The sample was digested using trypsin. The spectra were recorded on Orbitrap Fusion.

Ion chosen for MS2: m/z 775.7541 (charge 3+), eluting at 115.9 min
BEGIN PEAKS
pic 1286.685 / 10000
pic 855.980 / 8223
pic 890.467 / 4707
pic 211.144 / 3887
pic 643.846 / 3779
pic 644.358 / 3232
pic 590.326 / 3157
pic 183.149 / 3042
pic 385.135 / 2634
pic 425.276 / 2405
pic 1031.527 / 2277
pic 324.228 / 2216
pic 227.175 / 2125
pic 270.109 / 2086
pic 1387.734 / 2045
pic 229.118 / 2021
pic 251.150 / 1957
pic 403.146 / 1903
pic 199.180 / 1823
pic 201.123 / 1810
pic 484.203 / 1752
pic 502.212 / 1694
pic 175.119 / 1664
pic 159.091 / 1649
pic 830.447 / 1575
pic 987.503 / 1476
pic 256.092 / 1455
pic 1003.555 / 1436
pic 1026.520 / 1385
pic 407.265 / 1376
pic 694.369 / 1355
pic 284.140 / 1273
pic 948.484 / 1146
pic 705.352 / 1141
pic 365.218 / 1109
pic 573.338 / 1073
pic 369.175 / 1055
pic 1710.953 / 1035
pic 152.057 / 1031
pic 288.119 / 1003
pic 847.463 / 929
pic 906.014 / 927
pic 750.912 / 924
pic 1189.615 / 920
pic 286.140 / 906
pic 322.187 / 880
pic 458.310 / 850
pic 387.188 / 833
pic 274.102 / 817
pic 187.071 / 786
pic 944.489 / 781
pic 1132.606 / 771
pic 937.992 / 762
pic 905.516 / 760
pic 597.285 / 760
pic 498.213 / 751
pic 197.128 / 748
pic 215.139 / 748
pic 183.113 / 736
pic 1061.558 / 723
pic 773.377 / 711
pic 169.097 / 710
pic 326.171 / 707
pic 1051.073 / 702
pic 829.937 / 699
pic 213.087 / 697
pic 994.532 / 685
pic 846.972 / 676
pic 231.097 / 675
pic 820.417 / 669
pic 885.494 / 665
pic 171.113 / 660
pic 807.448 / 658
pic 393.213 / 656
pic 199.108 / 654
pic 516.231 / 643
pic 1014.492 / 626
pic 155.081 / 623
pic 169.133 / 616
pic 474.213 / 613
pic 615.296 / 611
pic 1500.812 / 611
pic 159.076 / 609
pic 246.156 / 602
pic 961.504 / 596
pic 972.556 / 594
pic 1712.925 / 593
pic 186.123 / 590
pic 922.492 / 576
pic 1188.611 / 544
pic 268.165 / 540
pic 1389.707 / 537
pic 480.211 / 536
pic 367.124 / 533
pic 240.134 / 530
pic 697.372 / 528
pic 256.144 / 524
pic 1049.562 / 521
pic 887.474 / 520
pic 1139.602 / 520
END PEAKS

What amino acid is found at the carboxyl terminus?
Residue: arginine (R).

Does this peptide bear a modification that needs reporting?
Nope.

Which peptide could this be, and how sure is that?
{"IDGTEVPLLTPWIGKDGTVASR": 0.99}

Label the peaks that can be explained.
internal GT (159.076); imm(W) (159.091); internal VP-CO (169.133); internal IG (171.113); y(1) (175.119); internal PL-CO (183.149); internal GK (186.123); internal VP (197.128); internal TP (199.108); internal LL-CO (199.180); a(2) (201.123); internal PL (211.144); internal TE-H2O (213.087); internal LT (215.139); internal LL (227.175); b(2) (229.118); internal TE (231.097); internal DGT-H2O (256.092); internal PW-CO (256.144); internal GTE-H2O (270.109); internal DGT (274.102); internal PW (284.140); b(3) (286.140); internal GTE (288.119); internal PLL (324.228); internal EVP (326.171); b(4)-H2O (369.175); b(4) (387.188); internal DGTE (403.146); internal PLLT (425.276); b(5) (516.231); y(6) (590.326); b(6)-H2O (597.285); b(6) (615.296); y(12)^2 (643.846); y(13)^2 (694.369); internal PWIGKD (697.372); y(7) (705.352); y(14)^2 (750.912); y(15)^2 (807.448); y(16)-H2O^2 (846.972); y(16)-NH3^2 (847.463); y(16)^2 (855.980); y(9) (890.467); y(17)^2 (905.516); y(17)^2 M+1 (906.014); y(10) (1003.555); y(12) (1286.685); y(13) (1387.734); y(14) (1500.812); y(16) (1710.953)

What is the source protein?
NADH:ubiquinone oxidoreductase 41 kD complex I subunit (nuoE, Q5LPR9, Ruegeria pomeroyi), residues 222 to 243.

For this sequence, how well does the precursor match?
Computed m/z 775.7531, giving +1.2 ppm error.

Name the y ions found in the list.
y1, y6, y7, y9, y10, y12, y13, y14, y15, y16 and y17.

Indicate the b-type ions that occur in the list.
b2, b3, b4, b5 and b6.